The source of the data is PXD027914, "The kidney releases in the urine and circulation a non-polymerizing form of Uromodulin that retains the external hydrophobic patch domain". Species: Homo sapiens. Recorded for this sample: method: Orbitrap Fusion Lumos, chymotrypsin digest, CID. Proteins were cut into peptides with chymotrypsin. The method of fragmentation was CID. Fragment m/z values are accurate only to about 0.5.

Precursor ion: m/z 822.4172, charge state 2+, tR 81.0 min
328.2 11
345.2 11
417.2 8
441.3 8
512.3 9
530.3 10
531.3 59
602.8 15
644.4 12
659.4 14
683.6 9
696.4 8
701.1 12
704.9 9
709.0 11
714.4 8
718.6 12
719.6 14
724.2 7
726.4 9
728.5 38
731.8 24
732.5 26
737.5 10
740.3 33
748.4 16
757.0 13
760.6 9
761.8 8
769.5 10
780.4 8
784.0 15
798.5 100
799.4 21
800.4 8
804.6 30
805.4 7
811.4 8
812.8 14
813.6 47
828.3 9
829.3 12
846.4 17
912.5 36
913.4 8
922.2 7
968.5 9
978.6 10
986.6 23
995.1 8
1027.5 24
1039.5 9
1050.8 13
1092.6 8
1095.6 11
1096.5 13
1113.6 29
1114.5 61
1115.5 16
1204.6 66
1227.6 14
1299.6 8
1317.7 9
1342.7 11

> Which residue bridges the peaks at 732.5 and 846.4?
The residue mass of asparagine (N) is 114.0, which matches the gap of 113.9.

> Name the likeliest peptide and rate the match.
TSLDLSDNPGLGERGL, confident

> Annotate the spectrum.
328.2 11 y3-NH3
345.2 11 y3
417.2 8 b4
441.3 8 unassigned
512.3 9 b5-H2O
530.3 10 b5
531.3 59 y5
602.8 15 unassigned
644.4 12 y6
659.4 14 unassigned
683.6 9 unassigned
696.4 8 unassigned
701.1 12 unassigned
704.9 9 unassigned
709.0 11 unassigned
714.4 8 b7-H2O
718.6 12 unassigned
719.6 14 unassigned
724.2 7 unassigned
726.4 9 unassigned
728.5 38 y14 2+ or b14 2+
731.8 24 unassigned
732.5 26 b7
737.5 10 unassigned
740.3 33 unassigned
748.4 16 unassigned
757.0 13 b15 2+
760.6 9 unassigned
761.8 8 unassigned
769.5 10 unassigned
780.4 8 unassigned
784.0 15 unassigned
798.5 100 y8
799.4 21 y8 M+1
800.4 8 unassigned
804.6 30 unassigned
805.4 7 unassigned
811.4 8 unassigned
812.8 14 unassigned
813.6 47 precursor-H2O 2+
828.3 9 b8-H2O
829.3 12 b8-NH3
846.4 17 b8
912.5 36 y9
913.4 8 y9 M+1
922.2 7 unassigned
968.5 9 unassigned
978.6 10 unassigned
986.6 23 unassigned
995.1 8 unassigned
1027.5 24 y10
1039.5 9 unassigned
1050.8 13 unassigned
1092.6 8 unassigned
1095.6 11 b11-H2O
1096.5 13 b11-NH3 or y11-H2O
1113.6 29 b11
1114.5 61 y11
1115.5 16 y11 M+1
1204.6 66 unassigned
1227.6 14 y12
1299.6 8 b13
1317.7 9 unassigned
1342.7 11 y13

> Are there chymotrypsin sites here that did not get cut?
Count: 3. Location: after L3, L5 and L11.

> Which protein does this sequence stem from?
Monocyte differentiation antigen CD14 (CD14, P08571), residues 197 to 212.

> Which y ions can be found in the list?
y3, y5, y6, y8, y9, y10, y11, y12 and y13.